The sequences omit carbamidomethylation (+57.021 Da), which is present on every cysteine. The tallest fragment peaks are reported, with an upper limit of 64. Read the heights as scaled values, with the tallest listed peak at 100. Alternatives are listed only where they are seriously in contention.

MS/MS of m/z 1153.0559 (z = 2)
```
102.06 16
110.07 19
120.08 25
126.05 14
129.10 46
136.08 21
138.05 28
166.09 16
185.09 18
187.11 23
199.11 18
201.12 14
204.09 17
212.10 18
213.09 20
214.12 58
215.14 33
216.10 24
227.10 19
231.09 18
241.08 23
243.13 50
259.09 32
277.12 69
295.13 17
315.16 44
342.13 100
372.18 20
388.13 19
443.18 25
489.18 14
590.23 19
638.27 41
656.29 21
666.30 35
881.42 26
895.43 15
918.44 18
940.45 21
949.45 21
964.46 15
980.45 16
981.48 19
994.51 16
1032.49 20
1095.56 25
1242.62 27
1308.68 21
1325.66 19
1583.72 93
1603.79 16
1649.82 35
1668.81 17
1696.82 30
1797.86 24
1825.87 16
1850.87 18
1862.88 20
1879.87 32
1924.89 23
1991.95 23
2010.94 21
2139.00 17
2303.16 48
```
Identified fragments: 342.13 [internal-PED]; 277.12 [y2-H2O]; 214.12 [b2]; 315.16 [b3]; 638.27 [b6-H2O]; 666.30 [y5]; 1649.82 [y14]; 1879.87 [b17-H2O]; 120.08 [Imm-F]; 443.18 [internal-TPED]; 949.45 [b17^2+]; 940.45 [b17-H2O^2+]; 656.29 [b6]; 1308.68 [b12]; 372.18 [internal-EEI]; 388.13 [internal-EEE]; 295.13 [y2]; 102.06 [Imm-E]; 166.09 [y1]
Peptide call: VNTPEDPNLSKITTEEEIEF (90%)
Elemental formula: C100H157N23O39 | Error: -1.6 ppm | Explained intensity: 37% | Taxon: Mus musculus | Residues whose order the peaks leave open: V1-N2, P4-D6, P7-I12, T13-E15

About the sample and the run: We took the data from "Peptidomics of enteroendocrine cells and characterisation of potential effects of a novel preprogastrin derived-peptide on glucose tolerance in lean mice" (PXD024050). The sample comes from Mus musculus. The peptides were measured without protease digestion. The spectra were recorded on Q Exactive.